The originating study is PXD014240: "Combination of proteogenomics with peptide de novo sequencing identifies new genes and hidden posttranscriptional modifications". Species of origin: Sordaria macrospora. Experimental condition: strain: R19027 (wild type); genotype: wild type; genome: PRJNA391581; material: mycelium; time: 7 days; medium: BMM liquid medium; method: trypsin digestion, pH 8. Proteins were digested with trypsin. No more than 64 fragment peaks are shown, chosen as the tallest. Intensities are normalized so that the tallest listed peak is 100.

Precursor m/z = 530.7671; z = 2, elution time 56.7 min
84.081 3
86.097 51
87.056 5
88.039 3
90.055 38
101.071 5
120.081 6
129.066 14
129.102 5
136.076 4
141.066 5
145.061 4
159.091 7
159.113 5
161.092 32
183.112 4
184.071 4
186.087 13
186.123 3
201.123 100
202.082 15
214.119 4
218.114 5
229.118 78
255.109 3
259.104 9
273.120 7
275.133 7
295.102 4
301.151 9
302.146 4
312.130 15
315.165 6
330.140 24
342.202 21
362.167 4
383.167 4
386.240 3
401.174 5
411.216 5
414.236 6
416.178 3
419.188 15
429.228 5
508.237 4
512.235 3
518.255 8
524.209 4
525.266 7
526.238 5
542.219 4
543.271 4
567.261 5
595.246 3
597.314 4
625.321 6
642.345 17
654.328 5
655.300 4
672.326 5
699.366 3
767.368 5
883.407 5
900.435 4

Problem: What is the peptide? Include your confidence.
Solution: {"DLLSNVGSGGAA": 0.99}

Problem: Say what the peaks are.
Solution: 86.097 -> imm. L/I | 87.056 -> imm. N | 88.039 -> a1 | 90.055 -> y1 | 101.071 -> int. GA-28 | 129.066 -> int. GA | 145.061 -> int. GS | 161.092 -> y2 | 184.071 -> int. SN-18 | 186.087 -> int. GGA | 186.123 -> int. NV-28 | 201.123 -> a2 | 202.082 -> int. SN | 214.119 -> int. NV | 218.114 -> y3 | 229.118 -> b2 | 259.104 -> int. GSGG | 273.120 -> int. SGGA | 275.133 -> y4 | 301.151 -> int. SNV | 315.165 -> int. LSN | 342.202 -> b3 | 362.167 -> y5 | 401.174 -> y6-18 | 411.216 -> b4-18 | 414.236 -> int. LSNV | 419.188 -> y6 | 429.228 -> b4 | 518.255 -> y7 | 525.266 -> b5-18 | 543.271 -> b5 | 625.321 -> b6-17 | 642.345 -> b6 | 699.366 -> b7 | 883.407 -> b10-17 | 900.435 -> b10

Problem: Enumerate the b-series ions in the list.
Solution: b2, b3, b4, b5, b6, b7 and b10.

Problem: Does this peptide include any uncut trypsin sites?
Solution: Count: 0.